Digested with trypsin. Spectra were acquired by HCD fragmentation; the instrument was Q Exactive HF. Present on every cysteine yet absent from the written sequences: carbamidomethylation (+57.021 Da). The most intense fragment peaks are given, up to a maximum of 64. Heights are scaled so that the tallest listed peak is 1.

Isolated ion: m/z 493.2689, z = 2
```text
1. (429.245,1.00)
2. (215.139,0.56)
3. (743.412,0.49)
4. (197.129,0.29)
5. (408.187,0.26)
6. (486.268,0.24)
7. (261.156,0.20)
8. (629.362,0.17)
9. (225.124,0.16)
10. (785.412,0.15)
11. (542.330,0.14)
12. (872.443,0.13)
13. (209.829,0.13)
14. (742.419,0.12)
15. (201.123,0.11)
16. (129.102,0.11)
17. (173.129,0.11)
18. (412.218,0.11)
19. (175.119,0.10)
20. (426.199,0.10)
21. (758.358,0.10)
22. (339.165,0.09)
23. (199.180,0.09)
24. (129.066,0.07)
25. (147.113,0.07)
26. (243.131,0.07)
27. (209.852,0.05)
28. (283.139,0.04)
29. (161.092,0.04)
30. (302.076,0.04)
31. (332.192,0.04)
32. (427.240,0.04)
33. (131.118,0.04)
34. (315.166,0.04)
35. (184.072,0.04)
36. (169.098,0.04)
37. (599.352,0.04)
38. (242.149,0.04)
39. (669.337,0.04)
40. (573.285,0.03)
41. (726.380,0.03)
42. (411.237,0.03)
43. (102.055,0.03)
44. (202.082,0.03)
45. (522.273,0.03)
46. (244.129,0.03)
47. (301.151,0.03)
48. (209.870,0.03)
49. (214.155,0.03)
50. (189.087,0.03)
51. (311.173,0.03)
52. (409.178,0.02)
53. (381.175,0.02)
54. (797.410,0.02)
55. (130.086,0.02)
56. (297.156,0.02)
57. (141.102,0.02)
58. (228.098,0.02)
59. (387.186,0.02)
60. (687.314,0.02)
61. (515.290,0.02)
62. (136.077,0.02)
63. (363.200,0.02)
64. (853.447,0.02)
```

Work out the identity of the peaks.
147.113 -> y(1), 261.156 -> y(2), 332.192 -> y(3), 429.245 -> y(4), 542.330 -> y(5), 629.362 -> y(6), 743.412 -> y(7), 243.131 -> b(2), 129.102 -> y(1)-H2O, 130.086 -> y(1)-NH3, 244.129 -> y(2)-NH3, 315.166 -> y(3)-NH3, 411.237 -> y(4)-H2O, 412.218 -> y(4)-NH3, 726.380 -> y(7)-NH3, 363.200 -> y(7)-H2O++, 225.124 -> b(2)-H2O, 339.165 -> b(3)-H2O, 426.199 -> b(4)-H2O, 102.055 -> a(1), 215.139 -> a(2), 141.102 -> internal PA-CO, 169.098 -> internal PA, 173.129 -> internal SL-CO, 184.072 -> internal NS-H2O, 201.123 -> internal SL, 202.082 -> internal NS, 283.139 -> internal PAN

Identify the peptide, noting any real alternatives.
EINSLPANK
How sure: 99%

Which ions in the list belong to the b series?
b2.

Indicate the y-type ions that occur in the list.
y1, y2, y3, y4, y5, y6 and y7.

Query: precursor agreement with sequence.
Calculated m/z 493.2693 implies an error of -0.8 ppm.

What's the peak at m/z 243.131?
m/z 243.131 represents b(2), namely the first 2 residues (EI), charge 1+.